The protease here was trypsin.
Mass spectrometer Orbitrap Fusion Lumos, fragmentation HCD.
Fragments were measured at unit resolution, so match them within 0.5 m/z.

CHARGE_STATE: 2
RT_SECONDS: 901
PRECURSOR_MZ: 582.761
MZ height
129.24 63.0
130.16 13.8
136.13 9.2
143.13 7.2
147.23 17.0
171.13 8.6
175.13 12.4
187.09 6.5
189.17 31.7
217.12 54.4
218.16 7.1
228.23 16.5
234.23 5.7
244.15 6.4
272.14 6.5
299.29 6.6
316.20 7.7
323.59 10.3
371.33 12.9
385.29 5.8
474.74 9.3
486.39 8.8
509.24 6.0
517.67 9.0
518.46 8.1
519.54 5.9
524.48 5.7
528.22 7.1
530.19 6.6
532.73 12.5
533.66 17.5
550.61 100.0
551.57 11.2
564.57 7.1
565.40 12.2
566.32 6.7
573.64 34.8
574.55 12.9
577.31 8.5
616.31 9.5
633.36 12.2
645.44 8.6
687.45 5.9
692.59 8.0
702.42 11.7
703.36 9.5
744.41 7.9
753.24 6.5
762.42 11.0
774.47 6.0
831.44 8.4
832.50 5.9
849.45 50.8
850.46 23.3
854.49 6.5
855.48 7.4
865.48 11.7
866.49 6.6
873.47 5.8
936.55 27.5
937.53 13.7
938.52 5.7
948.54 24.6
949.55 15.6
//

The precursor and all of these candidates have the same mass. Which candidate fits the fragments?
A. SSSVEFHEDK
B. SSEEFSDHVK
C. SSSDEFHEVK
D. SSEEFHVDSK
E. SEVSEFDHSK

Answer: E
Matches among the b and y ions: 5 for A, 3 for B, 3 for C, 4 for D and 12 for E.

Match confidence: 99%
Fragment annotation: y1 at 147.23 | y2 at 234.23 | y3 at 371.33 | y4 at 486.39 | y5 at 633.36 | y6 at 762.42 | y7 at 849.45 | y8 at 948.54 | y8 2+ at 474.74 | b2 at 217.12 | b3 at 316.20 | y1-H2O at 129.24 | y5-NH3 at 616.31 | y6-H2O at 744.41 | y7-H2O at 831.44 | b4-H2O at 385.29 | a2 at 189.17 | precursor-H2O 2+ at 573.64 | y7 isotope at 850.46 | y8 isotope at 949.55